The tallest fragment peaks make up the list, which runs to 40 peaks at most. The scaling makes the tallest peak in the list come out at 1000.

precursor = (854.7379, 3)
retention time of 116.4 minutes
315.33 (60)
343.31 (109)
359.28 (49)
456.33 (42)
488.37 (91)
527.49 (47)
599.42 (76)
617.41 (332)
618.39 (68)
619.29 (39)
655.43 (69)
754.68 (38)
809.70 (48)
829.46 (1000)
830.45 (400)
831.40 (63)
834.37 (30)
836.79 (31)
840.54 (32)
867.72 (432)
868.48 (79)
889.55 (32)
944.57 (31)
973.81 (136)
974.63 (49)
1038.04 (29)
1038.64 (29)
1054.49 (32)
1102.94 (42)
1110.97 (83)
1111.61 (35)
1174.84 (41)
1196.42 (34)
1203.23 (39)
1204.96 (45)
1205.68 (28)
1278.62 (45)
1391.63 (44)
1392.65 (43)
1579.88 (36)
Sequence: [+229.1629]-ILAQMTGTEYMQDPDEEALR and a sodium ion in place of a proton (+21.982 Da), position not fixed by the fragments
ID confidence: high, 90%
Not ruled out: none
From protein: LIM domain-binding protein 3 (Ldb3, Q9JKS4)
Location: 274-293
Taxon: Mus musculus
Neutral mass: 2561.192 Da
Annotation: a1 = 315.33, b1 = 343.31, y3 = 359.28, b2 = 456.33, y4 = 488.37, b3 = 527.49, y5-H2O = 599.42, y5 = 617.41, y5 M+1 = 618.39, b4 = 655.43, y7 = 829.46, y7 M+1 = 830.45, b13++ = 867.72, b15++ = 973.81, b16++ = 1038.04, y19++ = 1110.97

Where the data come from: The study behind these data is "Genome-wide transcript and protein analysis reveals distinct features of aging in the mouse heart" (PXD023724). Species: Mus musculus. Sample conditions: strain: Diversity Outbred; material: heart; mixed in run: 10 mice of ages 6, 12 and 18 months, both sexes. The proteins were cleaved with trypsin. Instrument used: Orbitrap Fusion. Fragmentation used: CID. The fragment scans are low resolution (about ±0.5 m/z).